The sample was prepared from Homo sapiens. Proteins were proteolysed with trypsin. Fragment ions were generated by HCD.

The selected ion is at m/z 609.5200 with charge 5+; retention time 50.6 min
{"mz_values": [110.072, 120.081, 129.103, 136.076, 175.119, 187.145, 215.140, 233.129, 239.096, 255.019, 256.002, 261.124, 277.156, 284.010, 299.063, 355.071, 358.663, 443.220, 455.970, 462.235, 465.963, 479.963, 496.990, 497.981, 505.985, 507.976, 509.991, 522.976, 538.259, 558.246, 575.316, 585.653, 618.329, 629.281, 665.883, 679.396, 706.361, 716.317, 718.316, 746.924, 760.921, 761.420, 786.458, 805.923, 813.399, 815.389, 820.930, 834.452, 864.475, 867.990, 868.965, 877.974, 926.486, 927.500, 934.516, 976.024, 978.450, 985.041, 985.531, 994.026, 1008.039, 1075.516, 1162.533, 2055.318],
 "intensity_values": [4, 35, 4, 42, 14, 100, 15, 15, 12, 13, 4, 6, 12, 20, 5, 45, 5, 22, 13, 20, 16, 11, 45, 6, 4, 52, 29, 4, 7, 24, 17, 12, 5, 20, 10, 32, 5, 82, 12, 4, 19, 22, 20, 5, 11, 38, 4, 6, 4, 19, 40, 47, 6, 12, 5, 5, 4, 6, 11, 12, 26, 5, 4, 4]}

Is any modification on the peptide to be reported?
No modification to report.

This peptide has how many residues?
It has 25 residues.

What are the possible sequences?
TLYTQIRNRALIQYFSPYVSADMHR (prob. 99%)

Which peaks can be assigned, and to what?
* 110.072 = immonium H
* 120.081 = immonium F
* 136.076 = immonium Y
* 175.119 = y1
* 187.145 = a2
* 215.140 = b2
* 233.129 = int PY-CO
* 261.124 = int PY
* 277.156 = int LY
* 358.663 = y6++
* 443.220 = y3
* 538.259 = y9++
* 558.246 = y4
* 629.281 = y5
* 665.883 = b11++
* 716.317 = y6
* 786.458 = b13++
* 815.389 = y7
* 867.990 = b14++
* 978.450 = y8
* 985.041 = b16++
* 1162.533 = y10